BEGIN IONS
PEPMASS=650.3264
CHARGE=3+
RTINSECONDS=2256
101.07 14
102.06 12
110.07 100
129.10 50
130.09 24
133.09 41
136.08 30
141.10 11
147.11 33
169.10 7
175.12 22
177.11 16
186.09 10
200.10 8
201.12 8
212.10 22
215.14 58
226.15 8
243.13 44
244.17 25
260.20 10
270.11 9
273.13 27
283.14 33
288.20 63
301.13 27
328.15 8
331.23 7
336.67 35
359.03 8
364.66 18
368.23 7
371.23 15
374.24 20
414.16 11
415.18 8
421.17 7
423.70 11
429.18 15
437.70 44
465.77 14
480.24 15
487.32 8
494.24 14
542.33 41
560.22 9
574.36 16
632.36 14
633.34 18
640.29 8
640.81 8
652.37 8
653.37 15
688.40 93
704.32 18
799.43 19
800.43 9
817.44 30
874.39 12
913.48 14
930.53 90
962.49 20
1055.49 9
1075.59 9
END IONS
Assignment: HYMQK[Carbamidomethyl]EIYEQPNAIK
Confidence in the match: 65%
Other contenders: HYMQKE[Carbamidomethyl]IYEQPNAIK - 10%; none of these - 25%
Positional isomers that this scan does not fully resolve.
Fragment assignments under the best match: y1 at 147.11, y2 at 260.20, y3 at 331.23, y5 at 542.33, y7 at 799.43, y8 at 962.49, y9 at 1075.59, b2 at 301.13, b4 at 560.22, b6 at 874.39, b6++ at 437.70, b7++ at 494.24, b9++ at 640.29, b10++ at 704.32, y1-H2O at 129.10, y1-NH3 at 130.09, y6-NH3 at 653.37, b3-H2O at 414.16, b5-NH3++ at 364.66, b6-NH3++ at 429.18, a2 at 273.13, int. PNA at 283.14, int. YEQ at 421.17, Imm-Q at 101.07, Imm-E at 102.06, Imm-H at 110.07, Imm-Y at 136.08

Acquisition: Digest: trypsin. MS instrument: Q Exactive HF | fragmentation: HCD.